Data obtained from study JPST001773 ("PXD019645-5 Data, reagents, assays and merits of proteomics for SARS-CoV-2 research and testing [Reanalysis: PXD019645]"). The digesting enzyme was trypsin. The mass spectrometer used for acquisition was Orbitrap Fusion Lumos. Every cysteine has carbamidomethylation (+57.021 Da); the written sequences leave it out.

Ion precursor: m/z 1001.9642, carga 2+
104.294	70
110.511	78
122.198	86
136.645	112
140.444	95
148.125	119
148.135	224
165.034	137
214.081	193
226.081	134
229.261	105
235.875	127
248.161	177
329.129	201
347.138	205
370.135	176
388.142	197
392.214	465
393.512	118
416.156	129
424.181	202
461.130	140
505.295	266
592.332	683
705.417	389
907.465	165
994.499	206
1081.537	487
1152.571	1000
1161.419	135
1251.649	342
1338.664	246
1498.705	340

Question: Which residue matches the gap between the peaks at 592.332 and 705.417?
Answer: The gap amounts to 113.085; the matching residue is leucine or isoleucine (L/I) at residue mass 113.084.

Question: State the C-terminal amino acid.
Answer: Lysine, written K.

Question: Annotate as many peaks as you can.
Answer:
* 248.161 = y2
* 392.214 = y4
* 505.295 = y5
* 592.332 = y6
* 705.417 = y7
* 907.465 = y9
* 994.499 = y10
* 1081.537 = y11
* 1152.571 = y12
* 1251.649 = y13
* 1338.664 = y14
* 1498.705 = y15
* 214.081 = b3-H2O
* 388.142 = b5-H2O
* 329.129 = int SVC-H2O
* 347.138 = int SVC

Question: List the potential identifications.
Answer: {"GSSSSVCSVASSSDISLGSTK": "confident, 99%"}

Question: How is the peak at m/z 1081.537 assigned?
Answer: That's y11 at m/z 1081.537, in other words the last 11 residues (SSSDISLGSTK), charge 1+.

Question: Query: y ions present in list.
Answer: y2, y4, y5, y6, y7, y9, y10, y11, y12, y13, y14 and y15.